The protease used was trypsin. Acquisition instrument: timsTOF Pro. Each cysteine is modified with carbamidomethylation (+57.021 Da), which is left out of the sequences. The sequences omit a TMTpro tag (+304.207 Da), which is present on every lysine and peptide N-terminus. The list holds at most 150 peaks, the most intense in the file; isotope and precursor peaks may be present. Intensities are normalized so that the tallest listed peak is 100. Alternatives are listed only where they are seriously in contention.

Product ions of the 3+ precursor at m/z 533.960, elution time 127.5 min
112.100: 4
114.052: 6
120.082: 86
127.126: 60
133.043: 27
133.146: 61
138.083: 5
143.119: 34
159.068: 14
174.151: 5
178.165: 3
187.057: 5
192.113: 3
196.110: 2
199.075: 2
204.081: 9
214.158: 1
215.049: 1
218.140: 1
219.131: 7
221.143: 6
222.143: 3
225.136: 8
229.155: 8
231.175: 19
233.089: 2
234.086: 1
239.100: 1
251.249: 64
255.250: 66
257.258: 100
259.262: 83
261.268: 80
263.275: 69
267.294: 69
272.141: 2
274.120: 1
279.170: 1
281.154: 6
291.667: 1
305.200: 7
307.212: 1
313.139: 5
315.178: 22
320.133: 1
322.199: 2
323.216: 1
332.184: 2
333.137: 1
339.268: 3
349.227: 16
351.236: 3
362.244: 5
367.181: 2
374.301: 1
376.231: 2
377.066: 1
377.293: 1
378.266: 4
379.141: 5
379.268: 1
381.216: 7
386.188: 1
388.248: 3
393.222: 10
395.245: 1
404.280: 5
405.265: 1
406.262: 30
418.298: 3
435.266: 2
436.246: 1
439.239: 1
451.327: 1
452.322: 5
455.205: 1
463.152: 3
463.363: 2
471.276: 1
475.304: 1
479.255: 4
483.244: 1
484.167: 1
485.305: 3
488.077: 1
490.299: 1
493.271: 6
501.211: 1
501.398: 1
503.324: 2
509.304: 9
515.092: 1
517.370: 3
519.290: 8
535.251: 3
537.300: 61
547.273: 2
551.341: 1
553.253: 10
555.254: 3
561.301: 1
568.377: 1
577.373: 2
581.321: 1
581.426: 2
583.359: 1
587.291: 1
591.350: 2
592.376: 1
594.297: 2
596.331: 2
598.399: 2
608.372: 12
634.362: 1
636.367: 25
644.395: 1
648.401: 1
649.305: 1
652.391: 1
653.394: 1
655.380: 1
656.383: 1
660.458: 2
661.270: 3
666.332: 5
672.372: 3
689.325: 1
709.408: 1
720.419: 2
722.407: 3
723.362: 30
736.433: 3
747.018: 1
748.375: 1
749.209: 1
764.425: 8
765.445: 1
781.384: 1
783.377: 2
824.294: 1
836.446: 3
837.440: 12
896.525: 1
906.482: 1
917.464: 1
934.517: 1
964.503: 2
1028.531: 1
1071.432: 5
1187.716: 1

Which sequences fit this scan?
TMVQLGICAFR (very high, 99%)

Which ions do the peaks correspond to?
imm. F at 120.082; reporter at 127.126; imm. C(cam) at 133.043; reporter at 133.146; a1 at 378.266; internal CAF at 379.141; a1 13C at 379.268; y3 at 393.222; b1 at 406.262; a2 at 509.304; b2-18 at 519.290; b2 at 537.300; y4 at 553.253; a3 at 608.372; b3 at 636.367; y5-17 at 649.305; y5 at 666.332; y6 at 723.362; a4 at 736.433; b4 at 764.425; y7 at 836.446; b6 at 934.517; y8 at 964.503

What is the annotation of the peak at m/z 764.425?
m/z 764.425: b4, the first 4 residues (TMVQ), charge 1+.